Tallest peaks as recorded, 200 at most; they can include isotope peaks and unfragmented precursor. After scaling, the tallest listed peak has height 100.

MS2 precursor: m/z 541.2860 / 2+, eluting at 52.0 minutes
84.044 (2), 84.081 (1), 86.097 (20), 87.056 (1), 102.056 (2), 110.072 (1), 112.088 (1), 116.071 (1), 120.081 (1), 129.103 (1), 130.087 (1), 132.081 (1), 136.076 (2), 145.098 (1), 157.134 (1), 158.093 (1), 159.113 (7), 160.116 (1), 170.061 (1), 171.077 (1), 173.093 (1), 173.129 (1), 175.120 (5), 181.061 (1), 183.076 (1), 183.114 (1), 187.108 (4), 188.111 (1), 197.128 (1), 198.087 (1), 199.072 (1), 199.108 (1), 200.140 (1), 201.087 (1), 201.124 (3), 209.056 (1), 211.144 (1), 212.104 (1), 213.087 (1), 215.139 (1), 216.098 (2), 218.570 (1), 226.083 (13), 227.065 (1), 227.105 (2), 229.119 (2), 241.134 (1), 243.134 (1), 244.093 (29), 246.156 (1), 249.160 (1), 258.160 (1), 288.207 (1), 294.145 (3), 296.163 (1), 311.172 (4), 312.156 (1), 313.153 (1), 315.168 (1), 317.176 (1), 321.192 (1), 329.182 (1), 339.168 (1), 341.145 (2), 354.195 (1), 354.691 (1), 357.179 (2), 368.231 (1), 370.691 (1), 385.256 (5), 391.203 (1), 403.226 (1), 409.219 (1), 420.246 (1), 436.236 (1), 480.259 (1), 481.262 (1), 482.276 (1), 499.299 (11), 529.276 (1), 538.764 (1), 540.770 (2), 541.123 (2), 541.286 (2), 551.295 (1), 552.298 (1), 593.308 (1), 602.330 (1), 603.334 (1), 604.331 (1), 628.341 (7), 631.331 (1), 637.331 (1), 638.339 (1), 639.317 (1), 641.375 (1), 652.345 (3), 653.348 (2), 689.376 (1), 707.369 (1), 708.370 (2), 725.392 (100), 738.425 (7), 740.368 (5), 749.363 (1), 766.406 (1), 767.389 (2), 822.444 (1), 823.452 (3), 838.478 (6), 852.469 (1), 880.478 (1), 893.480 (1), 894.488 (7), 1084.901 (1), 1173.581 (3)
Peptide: ENIPENPLR
Estimated probability: 0.99
Bonds covered: 7 of 8
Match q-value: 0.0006
Neutral mass: 1080.557 Da
Fragment ions:
mz,ion
175.12,y1
288.21,y2
385.26,y3
499.30,y4
628.34,y5
725.39,y6
838.48,y7
244.09,b2
357.18,b3
158.09,y1-NH3
368.23,y3-NH3
482.28,y4-NH3
708.37,y6-NH3
354.20,y6-H2O(2+)
354.69,y6-NH3(2+)
226.08,b2-H2O
227.07,b2-NH3
339.17,b3-H2O
102.06,a1
216.10,a2
329.18,a3
541.29,p(2+)
211.14,IP internal
212.10,NP internal
341.15,PEN internal
84.04,E-H2O immonium
86.10,L/I immonium
87.06,N immonium
112.09,R-NH3 immonium

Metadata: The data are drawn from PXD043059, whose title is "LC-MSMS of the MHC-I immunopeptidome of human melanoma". The sample analysed here came from Homo sapiens. Sample conditions: extract: MHC class I immunoprecipitated peptides. These are peptides measured without any protease digest. Mass spectrometer used: orbitrap.